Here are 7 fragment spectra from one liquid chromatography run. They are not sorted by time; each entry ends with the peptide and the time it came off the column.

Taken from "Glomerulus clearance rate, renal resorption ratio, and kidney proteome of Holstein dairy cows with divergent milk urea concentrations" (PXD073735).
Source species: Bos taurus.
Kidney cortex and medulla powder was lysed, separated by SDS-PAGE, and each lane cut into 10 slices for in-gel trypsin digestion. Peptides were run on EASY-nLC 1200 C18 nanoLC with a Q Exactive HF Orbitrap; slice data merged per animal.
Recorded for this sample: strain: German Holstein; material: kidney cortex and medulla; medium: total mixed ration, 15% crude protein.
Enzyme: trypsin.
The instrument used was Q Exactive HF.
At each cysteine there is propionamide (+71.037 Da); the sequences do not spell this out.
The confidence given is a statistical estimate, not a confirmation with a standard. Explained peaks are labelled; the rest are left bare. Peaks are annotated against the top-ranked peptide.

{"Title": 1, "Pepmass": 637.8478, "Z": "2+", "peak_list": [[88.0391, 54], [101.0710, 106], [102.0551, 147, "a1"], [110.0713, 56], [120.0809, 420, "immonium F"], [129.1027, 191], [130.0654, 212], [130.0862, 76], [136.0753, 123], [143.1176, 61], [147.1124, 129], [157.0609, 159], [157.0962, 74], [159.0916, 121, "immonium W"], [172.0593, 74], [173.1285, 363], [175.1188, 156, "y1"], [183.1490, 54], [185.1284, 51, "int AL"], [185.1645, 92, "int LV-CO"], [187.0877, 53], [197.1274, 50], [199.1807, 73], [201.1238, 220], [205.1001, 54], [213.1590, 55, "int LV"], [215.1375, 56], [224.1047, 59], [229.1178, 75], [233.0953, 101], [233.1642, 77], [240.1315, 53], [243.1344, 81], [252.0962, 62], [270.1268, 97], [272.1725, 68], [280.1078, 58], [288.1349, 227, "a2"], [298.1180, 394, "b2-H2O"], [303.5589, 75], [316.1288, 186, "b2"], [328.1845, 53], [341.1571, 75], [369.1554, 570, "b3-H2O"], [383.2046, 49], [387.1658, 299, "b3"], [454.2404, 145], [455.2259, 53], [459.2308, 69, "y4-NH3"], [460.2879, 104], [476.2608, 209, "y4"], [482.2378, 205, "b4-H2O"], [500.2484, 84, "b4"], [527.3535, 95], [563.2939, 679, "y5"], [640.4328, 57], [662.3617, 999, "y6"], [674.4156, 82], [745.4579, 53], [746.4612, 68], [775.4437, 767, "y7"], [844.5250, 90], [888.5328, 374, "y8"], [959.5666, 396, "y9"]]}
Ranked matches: {"EWALLVSPFGR": "99%"}
RT: 80.9 min

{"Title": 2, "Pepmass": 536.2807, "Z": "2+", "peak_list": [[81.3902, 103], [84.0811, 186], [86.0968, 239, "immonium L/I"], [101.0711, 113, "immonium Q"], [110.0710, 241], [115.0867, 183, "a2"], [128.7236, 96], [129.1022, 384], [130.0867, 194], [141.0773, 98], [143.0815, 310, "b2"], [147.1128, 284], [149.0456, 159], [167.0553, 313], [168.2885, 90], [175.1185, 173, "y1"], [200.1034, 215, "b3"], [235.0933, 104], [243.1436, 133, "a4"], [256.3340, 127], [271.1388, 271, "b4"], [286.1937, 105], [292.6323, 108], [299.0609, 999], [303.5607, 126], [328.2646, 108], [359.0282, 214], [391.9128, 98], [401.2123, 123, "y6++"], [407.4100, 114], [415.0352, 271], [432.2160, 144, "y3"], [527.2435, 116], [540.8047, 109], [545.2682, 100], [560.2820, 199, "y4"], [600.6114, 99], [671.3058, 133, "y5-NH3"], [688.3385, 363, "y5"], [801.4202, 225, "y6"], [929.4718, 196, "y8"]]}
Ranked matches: {"AAGALQQEQR": "99%"}
RT: 12.2 min

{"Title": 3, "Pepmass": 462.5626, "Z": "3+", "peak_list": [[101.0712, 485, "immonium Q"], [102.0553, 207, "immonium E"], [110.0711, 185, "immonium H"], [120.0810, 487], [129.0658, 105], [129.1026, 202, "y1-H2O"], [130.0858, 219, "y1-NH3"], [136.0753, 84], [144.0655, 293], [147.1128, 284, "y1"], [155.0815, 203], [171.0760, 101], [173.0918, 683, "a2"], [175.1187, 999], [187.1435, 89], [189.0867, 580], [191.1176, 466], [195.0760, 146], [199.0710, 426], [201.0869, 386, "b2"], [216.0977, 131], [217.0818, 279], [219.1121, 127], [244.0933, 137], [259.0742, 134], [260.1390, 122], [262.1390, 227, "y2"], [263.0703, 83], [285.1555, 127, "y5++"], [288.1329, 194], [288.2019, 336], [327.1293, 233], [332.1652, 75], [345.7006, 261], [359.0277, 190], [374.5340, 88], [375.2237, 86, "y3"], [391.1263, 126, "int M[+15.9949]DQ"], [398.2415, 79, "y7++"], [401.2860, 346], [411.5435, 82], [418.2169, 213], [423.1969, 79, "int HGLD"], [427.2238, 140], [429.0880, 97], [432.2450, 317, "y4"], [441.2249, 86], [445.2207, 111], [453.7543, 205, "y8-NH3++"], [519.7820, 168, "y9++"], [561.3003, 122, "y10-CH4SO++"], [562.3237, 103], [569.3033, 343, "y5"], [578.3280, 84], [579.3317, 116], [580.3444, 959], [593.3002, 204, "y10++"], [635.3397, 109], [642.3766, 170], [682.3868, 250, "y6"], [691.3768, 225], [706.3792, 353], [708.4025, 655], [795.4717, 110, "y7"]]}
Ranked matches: {"AEM[+15.9949]DQILHGLDK": "99%"}
RT: 40.8 min

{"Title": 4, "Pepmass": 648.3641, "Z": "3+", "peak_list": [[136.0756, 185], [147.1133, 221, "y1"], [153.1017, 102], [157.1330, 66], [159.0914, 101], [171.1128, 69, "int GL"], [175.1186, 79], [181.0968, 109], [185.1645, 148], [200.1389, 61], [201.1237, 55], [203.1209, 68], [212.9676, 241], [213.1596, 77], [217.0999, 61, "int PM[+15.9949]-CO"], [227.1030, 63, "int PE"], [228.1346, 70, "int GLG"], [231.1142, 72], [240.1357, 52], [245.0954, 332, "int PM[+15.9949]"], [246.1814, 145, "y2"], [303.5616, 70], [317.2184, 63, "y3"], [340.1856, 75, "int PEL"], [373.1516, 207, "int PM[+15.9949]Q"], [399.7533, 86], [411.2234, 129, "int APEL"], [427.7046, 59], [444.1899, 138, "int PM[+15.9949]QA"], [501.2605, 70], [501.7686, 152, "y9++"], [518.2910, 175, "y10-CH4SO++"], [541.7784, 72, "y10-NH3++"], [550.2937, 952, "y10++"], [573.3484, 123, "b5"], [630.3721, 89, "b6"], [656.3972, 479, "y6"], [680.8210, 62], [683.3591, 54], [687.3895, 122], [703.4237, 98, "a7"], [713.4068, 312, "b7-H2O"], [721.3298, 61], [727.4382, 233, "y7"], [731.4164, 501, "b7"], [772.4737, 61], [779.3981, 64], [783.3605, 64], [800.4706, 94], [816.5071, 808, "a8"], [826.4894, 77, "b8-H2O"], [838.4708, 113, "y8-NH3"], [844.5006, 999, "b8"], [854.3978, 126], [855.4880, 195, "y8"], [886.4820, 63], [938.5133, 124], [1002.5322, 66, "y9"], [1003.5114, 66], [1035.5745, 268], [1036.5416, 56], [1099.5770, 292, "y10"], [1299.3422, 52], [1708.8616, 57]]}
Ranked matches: {"RFVGLGTLPM[+15.9949]QAPELAVK": "99%"}
RT: 58.2 min

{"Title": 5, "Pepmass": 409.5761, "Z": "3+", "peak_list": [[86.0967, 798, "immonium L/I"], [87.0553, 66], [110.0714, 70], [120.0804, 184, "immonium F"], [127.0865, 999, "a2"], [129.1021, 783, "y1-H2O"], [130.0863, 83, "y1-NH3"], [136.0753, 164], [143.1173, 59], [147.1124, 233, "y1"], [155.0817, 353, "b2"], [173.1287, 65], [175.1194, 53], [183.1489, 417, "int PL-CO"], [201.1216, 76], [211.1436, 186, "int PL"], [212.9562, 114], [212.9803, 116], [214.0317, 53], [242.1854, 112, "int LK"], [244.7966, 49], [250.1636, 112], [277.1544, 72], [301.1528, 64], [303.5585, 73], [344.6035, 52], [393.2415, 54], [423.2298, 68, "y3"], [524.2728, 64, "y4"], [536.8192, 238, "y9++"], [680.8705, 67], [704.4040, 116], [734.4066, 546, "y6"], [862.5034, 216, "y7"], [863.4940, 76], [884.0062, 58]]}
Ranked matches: {"GPPLKPLTFEK": "99%"}
RT: 40.3 min

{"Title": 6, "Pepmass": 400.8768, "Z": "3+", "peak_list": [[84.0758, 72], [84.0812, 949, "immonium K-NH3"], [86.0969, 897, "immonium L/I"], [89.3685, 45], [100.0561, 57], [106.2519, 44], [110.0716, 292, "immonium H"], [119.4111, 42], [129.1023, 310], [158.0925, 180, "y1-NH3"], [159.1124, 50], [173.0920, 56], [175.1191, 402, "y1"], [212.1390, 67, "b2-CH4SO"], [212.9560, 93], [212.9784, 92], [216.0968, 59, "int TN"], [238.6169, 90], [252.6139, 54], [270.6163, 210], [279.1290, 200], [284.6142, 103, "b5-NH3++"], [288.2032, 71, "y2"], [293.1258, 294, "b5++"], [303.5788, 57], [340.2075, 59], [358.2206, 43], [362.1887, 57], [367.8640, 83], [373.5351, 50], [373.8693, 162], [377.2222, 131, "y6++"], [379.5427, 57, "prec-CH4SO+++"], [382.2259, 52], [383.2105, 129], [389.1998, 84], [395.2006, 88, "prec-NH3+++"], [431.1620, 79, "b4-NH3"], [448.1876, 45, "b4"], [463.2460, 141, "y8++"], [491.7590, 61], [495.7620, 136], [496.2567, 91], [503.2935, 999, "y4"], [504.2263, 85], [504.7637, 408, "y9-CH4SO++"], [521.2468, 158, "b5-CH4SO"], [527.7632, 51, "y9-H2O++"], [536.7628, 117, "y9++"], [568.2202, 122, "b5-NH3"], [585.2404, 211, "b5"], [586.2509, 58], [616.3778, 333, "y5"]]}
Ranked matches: {"KM[+15.9949]GDHLTNLR": "99%"}
RT: 13.0 min

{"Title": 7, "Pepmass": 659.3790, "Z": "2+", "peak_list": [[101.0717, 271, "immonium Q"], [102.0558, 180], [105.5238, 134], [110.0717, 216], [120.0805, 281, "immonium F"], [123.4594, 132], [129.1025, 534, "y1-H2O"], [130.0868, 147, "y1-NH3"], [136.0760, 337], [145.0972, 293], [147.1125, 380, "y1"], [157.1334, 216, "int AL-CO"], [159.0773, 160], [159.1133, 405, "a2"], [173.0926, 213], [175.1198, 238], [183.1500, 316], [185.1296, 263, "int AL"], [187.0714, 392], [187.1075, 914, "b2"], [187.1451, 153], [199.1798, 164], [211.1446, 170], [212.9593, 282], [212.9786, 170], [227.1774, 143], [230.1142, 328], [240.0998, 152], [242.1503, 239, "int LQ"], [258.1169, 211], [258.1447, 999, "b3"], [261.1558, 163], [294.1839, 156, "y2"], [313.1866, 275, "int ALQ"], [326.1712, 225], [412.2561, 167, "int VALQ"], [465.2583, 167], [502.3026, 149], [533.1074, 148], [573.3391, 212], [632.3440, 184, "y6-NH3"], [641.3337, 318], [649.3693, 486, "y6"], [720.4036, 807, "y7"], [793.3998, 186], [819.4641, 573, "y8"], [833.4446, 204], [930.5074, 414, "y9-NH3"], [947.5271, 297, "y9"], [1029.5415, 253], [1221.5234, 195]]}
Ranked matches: {"SVALQVAGGQIFK": "99%"}
RT: 57.4 min